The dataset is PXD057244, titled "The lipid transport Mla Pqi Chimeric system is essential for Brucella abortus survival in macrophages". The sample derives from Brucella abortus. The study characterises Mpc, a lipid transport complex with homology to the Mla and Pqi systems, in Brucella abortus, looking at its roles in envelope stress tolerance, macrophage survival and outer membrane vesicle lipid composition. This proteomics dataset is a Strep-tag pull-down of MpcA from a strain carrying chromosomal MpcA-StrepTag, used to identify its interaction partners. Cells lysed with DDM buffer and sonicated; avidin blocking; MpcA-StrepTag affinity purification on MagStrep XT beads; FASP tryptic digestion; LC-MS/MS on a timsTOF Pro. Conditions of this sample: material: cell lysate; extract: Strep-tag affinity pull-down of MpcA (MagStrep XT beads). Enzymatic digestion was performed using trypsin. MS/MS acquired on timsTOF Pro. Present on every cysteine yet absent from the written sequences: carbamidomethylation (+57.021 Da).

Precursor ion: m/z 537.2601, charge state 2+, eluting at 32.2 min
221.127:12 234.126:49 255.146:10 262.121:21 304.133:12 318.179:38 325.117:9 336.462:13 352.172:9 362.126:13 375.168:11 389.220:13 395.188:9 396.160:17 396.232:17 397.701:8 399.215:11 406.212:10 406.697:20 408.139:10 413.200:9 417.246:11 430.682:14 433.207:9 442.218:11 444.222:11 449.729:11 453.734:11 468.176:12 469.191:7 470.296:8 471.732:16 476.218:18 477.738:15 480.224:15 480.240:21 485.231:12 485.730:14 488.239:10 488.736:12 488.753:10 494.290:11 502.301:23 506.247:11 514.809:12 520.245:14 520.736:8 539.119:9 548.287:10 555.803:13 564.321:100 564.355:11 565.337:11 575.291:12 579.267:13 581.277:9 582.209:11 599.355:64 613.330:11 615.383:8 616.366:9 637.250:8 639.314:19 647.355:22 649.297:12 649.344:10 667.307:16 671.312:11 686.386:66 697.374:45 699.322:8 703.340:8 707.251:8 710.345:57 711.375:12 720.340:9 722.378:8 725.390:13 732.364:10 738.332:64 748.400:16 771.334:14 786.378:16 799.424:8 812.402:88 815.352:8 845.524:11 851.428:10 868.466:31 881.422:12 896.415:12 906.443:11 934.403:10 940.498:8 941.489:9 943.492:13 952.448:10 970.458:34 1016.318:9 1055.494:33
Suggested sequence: NFTM[+15.9949]FVNGK
Confidence: confident, 98%
Alternative assignments: none
Calculated mass: 1072.5012 Da; Mass error: +4.2 ppm; Matched intensity: 29%; Protein's organism: Brucella abortus; Precursor neutral mass: 1072.506 Da; Residues whose order the peaks leave open: T3-M4, N7-K9
Matched peaks: 318.179 (y3) | 417.246 (y4) | 564.321 (y5) | 812.402 (y7) | 406.697 (y7^2+) | 480.240 (y8^2+) | 262.121 (b2) | 647.355 (y6-CH4SO) | 748.400 (y7-CH4SO) | 397.701 (y7-H2O^2+) | 471.732 (y8-NH3^2+) | 738.332 (b6-H2O) | 234.126 (a2) | 396.160 (int(FTM[+15.9949]))